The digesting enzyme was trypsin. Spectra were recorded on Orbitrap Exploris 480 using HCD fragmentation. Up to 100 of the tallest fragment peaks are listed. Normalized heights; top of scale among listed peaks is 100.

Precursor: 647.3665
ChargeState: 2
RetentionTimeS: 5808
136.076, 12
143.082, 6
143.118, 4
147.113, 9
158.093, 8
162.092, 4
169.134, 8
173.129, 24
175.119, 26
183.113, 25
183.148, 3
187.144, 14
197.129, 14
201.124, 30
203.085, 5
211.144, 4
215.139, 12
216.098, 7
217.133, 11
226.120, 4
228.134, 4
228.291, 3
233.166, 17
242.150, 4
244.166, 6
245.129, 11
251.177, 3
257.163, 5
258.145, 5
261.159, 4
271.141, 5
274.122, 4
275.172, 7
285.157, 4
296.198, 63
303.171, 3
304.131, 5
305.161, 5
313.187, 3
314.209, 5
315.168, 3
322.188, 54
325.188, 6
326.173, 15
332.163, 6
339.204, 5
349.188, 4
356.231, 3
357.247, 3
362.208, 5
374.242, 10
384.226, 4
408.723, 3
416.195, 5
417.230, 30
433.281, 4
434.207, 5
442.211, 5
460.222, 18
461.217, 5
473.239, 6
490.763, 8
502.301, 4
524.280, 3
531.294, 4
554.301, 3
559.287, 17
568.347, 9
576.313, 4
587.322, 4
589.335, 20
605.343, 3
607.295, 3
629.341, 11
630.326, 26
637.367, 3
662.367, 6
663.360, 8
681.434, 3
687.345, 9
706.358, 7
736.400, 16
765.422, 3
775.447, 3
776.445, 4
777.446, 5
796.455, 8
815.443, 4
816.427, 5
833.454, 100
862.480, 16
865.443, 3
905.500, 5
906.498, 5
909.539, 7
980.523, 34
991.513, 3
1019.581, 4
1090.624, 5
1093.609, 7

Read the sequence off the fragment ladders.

For the precursor at m/z 647.3665 in charge state 2+, the neutral mass is 1292.718 Da.

Stepping through the y ions from the C-terminus, beginning from water plus a proton (19.018):
y1 147.113: +128.095 = K
y2 275.172: +128.059 = Q
y3 374.242: +99.070 = V
y4 502.301: +128.059 = Q
y5 589.335: +87.034 = S
y6 736.400: +147.065 = F
y7 833.454: +97.054 = P
y8 980.523: +147.069 = F
y9 1093.609: +113.086 = L/I
Mass difference, last y ion to MH+: 200.12 = a gap that may be L/I + S, or T + V (this step gives no order)

b series read N-terminus first; origin at a proton (1.007):
b2 201.124: +200.117 = a gap that may be L/I + S, or T + V (this step gives no order)
b3 314.209: +113.085 = L/I

The steps fix [200.117]LFPFSQVQK, where a mass stands for residues that they leave open. Read L as L or I.

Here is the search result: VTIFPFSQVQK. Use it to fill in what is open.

200.117 = VT (calculated 200.116)
The whole peptide comes to 1292.713 Da, against 1292.718 measured.

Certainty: near certain, 99%
Fragment matches:
- y1 +K, 147.113
- y2 +Q, 275.172
- y3 +V, 374.242
- y4 +Q, 502.301
- y5 +S, 589.335
- y6 +F, 736.400
- y7 +P, 833.454
- y7²⁺, 417.230
- y8 +F, 980.523
- y8²⁺, 490.763
- y9 +I, 1093.609
- b2 +VT, 201.124
- b3 +I, 314.209
- y2-H2O, 257.163
- y2-NH3, 258.145
- y3-H2O, 356.231
- y7-H2O, 815.443
- y7-NH3, 816.427
- b2-H2O, 183.113
- b3-H2O, 296.198
- a2, 173.129
- internal-TI-CO, 187.144
- internal-TI-H2O, 197.129
- internal-TI, 215.139
- internal-SQ, 216.098
- internal-FP-CO, 217.133
- internal-QV, 228.134
- internal-IF-CO, 233.166
- internal-FP, 245.129
- internal-IF, 261.159
- internal-SQV, 315.168
- internal-PFS, 332.163
- internal-TIF, 362.208
- internal-PFSQ, 460.222
- internal-PFSQV, 559.287
- internal-PFSQVQ, 687.345
Likely interfering peptide: AMALELGPYGIR/2 at m/z 645.85, with y1 175.119, b2 203.085, b3 274.122, y5 605.343, y6 662.367, y7 775.447